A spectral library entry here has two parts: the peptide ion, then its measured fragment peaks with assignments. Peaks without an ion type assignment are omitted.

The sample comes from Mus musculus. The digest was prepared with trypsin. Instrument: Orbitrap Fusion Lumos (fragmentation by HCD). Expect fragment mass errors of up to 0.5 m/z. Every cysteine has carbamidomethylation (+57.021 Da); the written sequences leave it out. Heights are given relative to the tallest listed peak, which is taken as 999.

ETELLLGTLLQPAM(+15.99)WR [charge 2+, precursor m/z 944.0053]
342.1	247	b3-H2O
344.1	104	y2-NH3
360.1	237	b3
361.2	101	y2
455.2	234	b4-H2O
473.2	315	b4
474.2	124	b4 isotope
558.2	114	a5
568.3	277	b5-H2O
569.2	101	b5-H2O isotope
586.2	396	b5
587.3	84	b5 isotope
676.3	999	y5
677.2	405	y5 isotope
681.4	147	b6-H2O
699.3	201	b6
804.3	524	y6
805.3	241	y6 isotope
839.3	234	b8-H2O
840.4	117	b8-H2O isotope
857.4	150	b8
917.4	596	y7
918.4	242	y7 isotope
952.5	223	b9-H2O
953.5	112	b9-H2O isotope
1030.5	249	y8
1031.5	103	y8 isotope
1065.6	116	b10-H2O
1131.5	254	y9
1132.6	116	y9 isotope
1188.6	856	y10
1189.6	683	y10 isotope
1283.6	74	y11-H2O
1284.6	82	y11-NH3
1301.6	550	y11
1302.7	387	y11 isotope
1414.7	165	y12
1415.7	148	y12 isotope
Chance of being right: 99%

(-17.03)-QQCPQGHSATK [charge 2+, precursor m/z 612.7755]
129.1	559	y1-H2O
147.2	348	y1
248.1	237	y2
319.2	319	y3
400.1	994	b3
401.1	267	b3 isotope
406.2	223	y4
413.2	421	y8(2+)
493.2	503	y9(2+)
600.4	400	y6
604.2	972	p-H2O(2+)
711.4	172	y7-NH3
819.3	221	b7
825.4	999	y8
878.4	220	a8
906.3	203	b8
Chance of being right: 99%